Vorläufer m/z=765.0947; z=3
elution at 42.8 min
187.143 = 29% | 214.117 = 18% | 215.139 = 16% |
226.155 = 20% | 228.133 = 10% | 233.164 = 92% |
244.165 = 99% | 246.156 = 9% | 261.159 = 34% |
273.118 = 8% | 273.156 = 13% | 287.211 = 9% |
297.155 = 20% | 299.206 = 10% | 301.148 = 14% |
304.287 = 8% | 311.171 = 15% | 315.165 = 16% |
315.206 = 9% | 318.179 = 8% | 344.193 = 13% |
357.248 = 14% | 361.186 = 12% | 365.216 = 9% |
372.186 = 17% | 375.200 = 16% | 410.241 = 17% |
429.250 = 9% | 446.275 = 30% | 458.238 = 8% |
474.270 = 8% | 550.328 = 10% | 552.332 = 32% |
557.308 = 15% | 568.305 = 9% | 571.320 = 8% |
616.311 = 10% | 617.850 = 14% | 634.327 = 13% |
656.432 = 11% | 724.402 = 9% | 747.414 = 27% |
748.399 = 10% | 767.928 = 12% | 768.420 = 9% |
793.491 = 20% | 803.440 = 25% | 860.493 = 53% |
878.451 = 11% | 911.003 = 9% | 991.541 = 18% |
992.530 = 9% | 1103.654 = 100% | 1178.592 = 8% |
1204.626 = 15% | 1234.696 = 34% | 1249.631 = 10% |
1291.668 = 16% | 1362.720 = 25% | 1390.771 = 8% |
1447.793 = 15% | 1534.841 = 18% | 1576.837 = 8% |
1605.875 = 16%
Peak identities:
187.14 → internal TI-CO
214.12 → internal NV
215.14 → internal TI
226.16 → y2-H2O
228.13 → internal LGG
233.16 → a2
244.17 → y2
261.16 → b2
273.12 → internal ASGG
301.15 → internal SGGV
311.17 → internal PNV
315.17 → internal GGVT
318.18 → b3
357.25 → y3
375.20 → b4
446.28 → a5
474.27 → b5
552.33 → y10++
557.31 → b6-H2O
617.85 → y11++
634.33 → internal PNVHSV
656.43 → y6
724.40 → y14++
767.93 → y15++
793.49 → y7
803.44 → y16++
1103.65 → y10
1234.70 → y11
1390.77 → y13
1447.79 → y14
1534.84 → y15
1605.88 → y16
Peptide: FLGGVTIASGGVMPNVHSVLLPK (prob. 99%)
Modifications: none
Calculated mass: 2292.2664 Da
Precursor error: -1.8 ppm
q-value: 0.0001
Order taken from the database: F1-L2, T6-I7, G11-V12, P14-V16, S18-L20, P22-K23

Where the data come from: The sample was obtained from Toxoplasma gondii GT1. Sample conditions: material: tachyzoites. Enzyme: trypsin. Instrument = Q Exactive.